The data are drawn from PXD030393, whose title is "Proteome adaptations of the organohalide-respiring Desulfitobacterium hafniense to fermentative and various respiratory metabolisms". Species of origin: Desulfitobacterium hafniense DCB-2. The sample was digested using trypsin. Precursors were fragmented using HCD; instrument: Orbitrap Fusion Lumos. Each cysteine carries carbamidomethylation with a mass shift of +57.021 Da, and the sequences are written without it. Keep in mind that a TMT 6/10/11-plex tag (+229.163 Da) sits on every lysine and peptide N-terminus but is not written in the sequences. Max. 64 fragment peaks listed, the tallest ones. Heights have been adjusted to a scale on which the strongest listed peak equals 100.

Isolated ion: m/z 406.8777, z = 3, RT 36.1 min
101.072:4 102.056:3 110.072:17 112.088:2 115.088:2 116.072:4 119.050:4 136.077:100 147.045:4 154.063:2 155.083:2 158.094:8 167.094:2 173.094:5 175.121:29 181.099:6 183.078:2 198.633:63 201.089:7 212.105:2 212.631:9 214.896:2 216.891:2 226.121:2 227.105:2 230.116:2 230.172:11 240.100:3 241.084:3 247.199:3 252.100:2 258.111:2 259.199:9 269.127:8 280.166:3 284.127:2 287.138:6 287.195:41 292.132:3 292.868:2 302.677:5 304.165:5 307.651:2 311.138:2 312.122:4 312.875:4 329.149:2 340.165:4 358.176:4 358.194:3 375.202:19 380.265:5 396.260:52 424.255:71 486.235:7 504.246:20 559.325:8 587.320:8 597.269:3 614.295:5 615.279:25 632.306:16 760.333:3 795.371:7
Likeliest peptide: GHYQEAER (near certain, 99%)
Modifications: only the fixed ones; Precursor mass error: +9.9 ppm; Intensity explained: 77%; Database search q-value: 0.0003; Protein: histidine kinase (Dhaf_1240, B8G182); Position in protein: 351-358; Neutral mass: 1217.611 Da
Peaks accounted for: y1 = 175.12; y2 = 304.17; y3 = 375.20; y4 = 504.25; y5 = 632.31; y6 = 795.37; b1 = 287.20; b2 = 424.26; b2²⁺ = 212.63; b3 = 587.32; b4²⁺ = 358.19; y1-NH3 = 158.09; y2-NH3 = 287.14; y3-NH3 = 358.18; y4-H2O = 486.24; y5-H2O = 614.30; y5-NH3 = 615.28; y5-H2O²⁺ = 307.65; a1 = 259.20; a2 = 396.26; a3 = 559.33; internal EA-CO = 173.09; internal EA-H2O = 183.08; internal EA = 201.09; internal QE-CO = 230.12; internal QE-H2O = 240.10; internal QE = 258.11; internal YQ = 292.13; internal QEA-H2O = 311.14; internal QEA = 329.15; imm Q = 101.07; imm E = 102.06; imm H = 110.07; imm R-NH3 = 112.09; imm Y = 136.08; intact tag = 230.17